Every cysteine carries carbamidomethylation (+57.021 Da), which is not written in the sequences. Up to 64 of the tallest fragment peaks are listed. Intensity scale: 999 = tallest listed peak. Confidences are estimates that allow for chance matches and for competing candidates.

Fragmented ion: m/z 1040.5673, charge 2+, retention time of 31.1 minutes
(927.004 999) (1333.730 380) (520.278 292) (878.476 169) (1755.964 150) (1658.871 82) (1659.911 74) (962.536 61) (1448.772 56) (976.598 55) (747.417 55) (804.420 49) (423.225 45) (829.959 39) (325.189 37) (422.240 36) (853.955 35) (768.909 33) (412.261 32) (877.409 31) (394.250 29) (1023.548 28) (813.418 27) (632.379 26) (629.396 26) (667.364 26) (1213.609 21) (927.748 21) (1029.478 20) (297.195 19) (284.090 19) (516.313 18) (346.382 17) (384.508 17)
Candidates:
1) VGAPPPLDPMEPIHLAQAVK [90%]
Formula: C95H154N24O26S; Precursor error: +0.7 ppm; Matched intensity: 85%; Bonds covered: 9 of 19; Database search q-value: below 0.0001; Source protein: Lipoyl synthase (lipA, Q1D4N0); Position in protein: 74-93; Taxon: Myxococcus xanthus; Stretches of unproven order: V1-G2, P6-L7, P9-E11, P12-H14, A16-K20
Peaks accounted for: {"516.313": "y5", "629.396": "y6 +L", "976.598": "y9 +PIH", "1333.730": "y12 +PME", "667.364": "y12(2+)", "1448.772": "y13 +D", "1658.871": "y15 +PL", "829.959": "y15(2+)", "1755.964": "y16 +P", "878.476": "y16(2+)", "927.004": "y17(2+) +P", "962.536": "y18(2+) +A", "325.189": "b4", "422.240": "b5 +P", "632.379": "b7 +PL", "747.417": "b8 +D", "297.195": "a4", "423.225": "internal-PPLD", "520.278": "internal-PPPLD"}

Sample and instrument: Source organism: Myxococcus xanthus DK 1622. Sample conditions: strain: DK1622 background; material: cells. Enzyme used for proteolysis: trypsin. How were the spectra acquired? On Orbitrap Exploris 480, using HCD.